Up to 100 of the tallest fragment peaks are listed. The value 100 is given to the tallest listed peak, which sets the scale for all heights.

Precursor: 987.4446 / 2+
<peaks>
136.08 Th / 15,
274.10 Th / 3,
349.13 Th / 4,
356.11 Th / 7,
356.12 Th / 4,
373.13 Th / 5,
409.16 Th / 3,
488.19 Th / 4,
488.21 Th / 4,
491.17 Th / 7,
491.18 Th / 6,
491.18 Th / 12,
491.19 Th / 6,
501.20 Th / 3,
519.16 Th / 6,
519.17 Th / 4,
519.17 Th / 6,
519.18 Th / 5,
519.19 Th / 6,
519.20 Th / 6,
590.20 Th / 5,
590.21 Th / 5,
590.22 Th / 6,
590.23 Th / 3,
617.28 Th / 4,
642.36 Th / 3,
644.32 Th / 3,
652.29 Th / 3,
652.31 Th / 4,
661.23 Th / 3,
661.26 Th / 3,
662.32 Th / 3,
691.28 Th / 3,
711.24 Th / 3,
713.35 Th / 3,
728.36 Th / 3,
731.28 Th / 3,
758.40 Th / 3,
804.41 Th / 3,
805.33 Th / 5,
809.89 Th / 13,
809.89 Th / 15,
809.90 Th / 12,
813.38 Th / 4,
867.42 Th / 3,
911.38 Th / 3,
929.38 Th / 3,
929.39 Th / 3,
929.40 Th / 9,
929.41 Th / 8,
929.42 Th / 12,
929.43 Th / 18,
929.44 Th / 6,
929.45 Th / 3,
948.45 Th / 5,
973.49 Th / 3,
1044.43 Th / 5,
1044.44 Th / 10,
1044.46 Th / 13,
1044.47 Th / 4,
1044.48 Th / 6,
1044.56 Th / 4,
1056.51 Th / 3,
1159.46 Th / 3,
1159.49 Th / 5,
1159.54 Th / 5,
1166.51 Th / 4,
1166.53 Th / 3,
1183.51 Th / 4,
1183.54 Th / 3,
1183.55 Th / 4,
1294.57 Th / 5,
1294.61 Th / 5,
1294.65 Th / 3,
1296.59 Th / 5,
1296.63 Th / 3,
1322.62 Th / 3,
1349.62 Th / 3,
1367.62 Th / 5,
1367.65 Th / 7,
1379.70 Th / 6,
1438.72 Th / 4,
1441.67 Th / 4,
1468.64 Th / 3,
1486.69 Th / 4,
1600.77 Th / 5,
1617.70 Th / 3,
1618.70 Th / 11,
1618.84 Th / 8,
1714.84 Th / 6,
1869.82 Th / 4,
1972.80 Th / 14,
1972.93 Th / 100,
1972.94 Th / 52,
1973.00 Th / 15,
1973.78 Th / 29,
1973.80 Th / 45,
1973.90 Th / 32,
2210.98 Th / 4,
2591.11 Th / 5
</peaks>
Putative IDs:
1) (-17.03)-QEDYAAIRDNYFRSGEG (prob. 0.99)
Modifications: cyclisation to pyroglutamate on the N-terminus; Molecular formula: C85H120N24O31; Calculated monoisotopic mass: 1972.8551 Da; Explained intensity: 17%; Cleavages seen: 10 of 16; Measured neutral mass: 1972.875 Da; Order not shown by the fragments: Q1-E2, I7-R8, F12-R13, S14-G17
Peak identities:
* 136.08 = immonium Y
* 349.13 = y4
* 356.11 = b3
* 488.21 = y5-17
* 491.18 = a4
* 519.17 = b4
* 590.21 = b5
* 652.31 = y6
* 661.23 = b6
* 728.36 = y13^2
* 809.89 = y14^2
* 813.38 = b13^2
* 867.42 = y15^2
* 911.38 = y8-18
* 929.41 = y8
* 1044.43 = y9
* 1159.49 = b10
* 1183.51 = y10-17
* 1296.59 = y11-17
* 1367.62 = y12-17
* 1438.72 = y13-17
* 1600.77 = y14-18
* 1618.70 = y14

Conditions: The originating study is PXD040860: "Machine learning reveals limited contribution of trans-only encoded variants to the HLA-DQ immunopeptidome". In terms of species, the sample is from Homo sapiens. Experimental condition: run type: fraction series; strain: IHW09063; material: HLA-homozygous B lymphoblastoid cells; medium: RPMI with 15% fetal bovine serum and sodium pyruvate; extract: HLA-DQ-bound peptides (SPVL3 antibody affinity eluate); fraction: RP-HPLC fraction 21. No protease was added before measurement. The experiment used TripleTOF 5600 as its mass spectrometer.